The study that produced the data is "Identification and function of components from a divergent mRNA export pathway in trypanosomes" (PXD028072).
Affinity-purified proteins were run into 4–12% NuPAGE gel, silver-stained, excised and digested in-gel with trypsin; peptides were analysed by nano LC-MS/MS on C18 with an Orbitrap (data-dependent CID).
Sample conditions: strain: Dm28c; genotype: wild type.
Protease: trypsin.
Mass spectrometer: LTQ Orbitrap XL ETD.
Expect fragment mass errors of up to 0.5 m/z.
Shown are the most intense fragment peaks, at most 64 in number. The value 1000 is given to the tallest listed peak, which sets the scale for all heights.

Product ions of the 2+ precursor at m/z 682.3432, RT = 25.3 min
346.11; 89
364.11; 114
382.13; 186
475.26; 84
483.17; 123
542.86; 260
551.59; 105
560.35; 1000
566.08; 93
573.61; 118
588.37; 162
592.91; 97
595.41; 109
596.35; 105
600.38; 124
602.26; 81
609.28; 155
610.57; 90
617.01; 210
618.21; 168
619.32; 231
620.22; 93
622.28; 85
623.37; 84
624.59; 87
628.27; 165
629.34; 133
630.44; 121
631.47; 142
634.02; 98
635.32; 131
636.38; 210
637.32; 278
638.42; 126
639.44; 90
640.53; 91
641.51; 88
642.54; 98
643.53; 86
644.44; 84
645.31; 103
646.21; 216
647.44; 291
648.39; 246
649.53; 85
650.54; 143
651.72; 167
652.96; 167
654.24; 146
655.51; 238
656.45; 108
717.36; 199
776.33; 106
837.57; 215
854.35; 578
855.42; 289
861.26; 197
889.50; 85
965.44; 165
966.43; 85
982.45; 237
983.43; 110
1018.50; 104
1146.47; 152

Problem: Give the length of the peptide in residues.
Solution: Residue count: 11.

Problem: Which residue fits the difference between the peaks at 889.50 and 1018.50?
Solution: Measured gap 129.00 versus residue mass 129.04: a match to glutamate (E).

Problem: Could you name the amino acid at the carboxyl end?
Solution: It is lysine (K).

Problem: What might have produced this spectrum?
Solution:
1) MLHQHELEQAK, probability 0.99

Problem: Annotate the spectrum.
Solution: y9++ = 560.35 | y7 = 854.35 | y7 M+1 = 855.42 | y8 = 982.45 | y10++ = 617.01 | y6 = 717.36 | b3 = 382.13 | y8-NH3 = 965.44 | y5 = 588.37 | b9 = 1146.47 | b3-H2O = 364.11 | y8 M+1 = 983.43 | b6 = 776.33 | b8 = 1018.50 | y3 = 346.11 | b7 = 889.50 | y8-NH3 M+1 = 966.43 | y4 = 475.26

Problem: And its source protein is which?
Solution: Mitochondrial processing peptidase (TCDM_08441, V5BGV2), residues 272 to 282.